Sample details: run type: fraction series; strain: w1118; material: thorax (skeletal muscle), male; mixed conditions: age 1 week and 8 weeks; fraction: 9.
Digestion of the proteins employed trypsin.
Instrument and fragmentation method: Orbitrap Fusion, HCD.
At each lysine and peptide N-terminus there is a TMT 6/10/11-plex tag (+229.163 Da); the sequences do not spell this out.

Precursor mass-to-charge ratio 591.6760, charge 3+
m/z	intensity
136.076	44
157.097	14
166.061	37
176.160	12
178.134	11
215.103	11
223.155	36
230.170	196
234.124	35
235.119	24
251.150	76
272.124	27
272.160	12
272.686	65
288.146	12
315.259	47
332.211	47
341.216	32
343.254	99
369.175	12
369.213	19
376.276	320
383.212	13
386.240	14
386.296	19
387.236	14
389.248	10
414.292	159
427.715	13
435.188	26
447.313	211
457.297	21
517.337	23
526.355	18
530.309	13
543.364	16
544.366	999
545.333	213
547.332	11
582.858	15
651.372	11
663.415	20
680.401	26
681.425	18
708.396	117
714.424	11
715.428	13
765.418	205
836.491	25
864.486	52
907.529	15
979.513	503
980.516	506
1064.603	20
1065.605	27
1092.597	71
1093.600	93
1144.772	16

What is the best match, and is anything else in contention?
LAMYGVDLHPAK (almost certain)

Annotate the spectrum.
y3 at 544.366 | b7 13C at 980.516 | b7 at 979.513 | y1 at 376.276 | b3 at 545.333 | y2 at 447.313 | b5 at 765.418 | cleaved tag at 230.170 | b2 at 414.292 | b4 at 708.396 | b1 at 343.254 | b8 13C at 1093.600 | int LH at 251.150 | b8 at 1092.597 | y3^2 at 272.686 | b6 at 864.486 | a1 at 315.259 | imm. Y at 136.076 | int LH-28 at 223.155 | y4^2 at 341.216 | int GVD at 272.124 | int YGVD at 435.188 | a4 at 680.401 | a6 at 836.491 | int HP at 235.119 | a3 at 517.337 | y4-18 at 663.415 | a8 at 1064.603 | a2 at 386.296 | y3-18 at 526.355 | y4 at 681.425 | int GV at 157.097 | int VD at 215.103 | y5-17^2 at 389.248

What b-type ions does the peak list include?
b1, b2, b3, b4, b5, b6, b7 and b8.